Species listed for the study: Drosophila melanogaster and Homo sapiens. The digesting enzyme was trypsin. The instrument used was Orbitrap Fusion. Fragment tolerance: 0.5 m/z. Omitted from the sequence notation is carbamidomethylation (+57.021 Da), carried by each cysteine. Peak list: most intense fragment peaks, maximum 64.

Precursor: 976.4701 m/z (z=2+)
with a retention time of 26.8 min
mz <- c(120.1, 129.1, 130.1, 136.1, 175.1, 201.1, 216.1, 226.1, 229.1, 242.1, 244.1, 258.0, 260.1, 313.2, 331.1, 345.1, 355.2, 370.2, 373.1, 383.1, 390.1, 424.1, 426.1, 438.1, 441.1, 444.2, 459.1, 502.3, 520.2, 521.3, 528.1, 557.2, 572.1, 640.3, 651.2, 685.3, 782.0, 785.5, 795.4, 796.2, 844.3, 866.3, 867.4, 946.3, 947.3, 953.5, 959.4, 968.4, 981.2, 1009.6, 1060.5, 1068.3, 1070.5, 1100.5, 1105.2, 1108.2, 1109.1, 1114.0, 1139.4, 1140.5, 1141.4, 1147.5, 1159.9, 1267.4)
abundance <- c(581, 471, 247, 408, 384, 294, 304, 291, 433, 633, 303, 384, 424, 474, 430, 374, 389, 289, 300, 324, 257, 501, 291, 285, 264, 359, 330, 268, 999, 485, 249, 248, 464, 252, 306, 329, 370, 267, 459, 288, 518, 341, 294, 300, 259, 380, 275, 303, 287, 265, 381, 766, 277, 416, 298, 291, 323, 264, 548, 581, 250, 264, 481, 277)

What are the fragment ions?
y4 at 520.2 | y9 at 1068.3 | b3 at 242.1 | imm. F at 120.1 | y10 at 1139.4 | b6 at 572.1 | b8-H2O at 795.4 | b4-H2O at 355.2 | y1 at 175.1 | y7 at 866.3 | b7 at 685.3 | y5 at 651.2 | b4 at 373.1 | y8 at 981.2 | y11 at 1267.4 | y4-H2O at 502.3

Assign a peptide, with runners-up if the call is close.
IGAMQALQASDSQMPFTR
Confidence: 98%

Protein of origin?
Over compensating males, isoform A (ocm, Q9W198, Drosophila melanogaster), residues 414 to 431.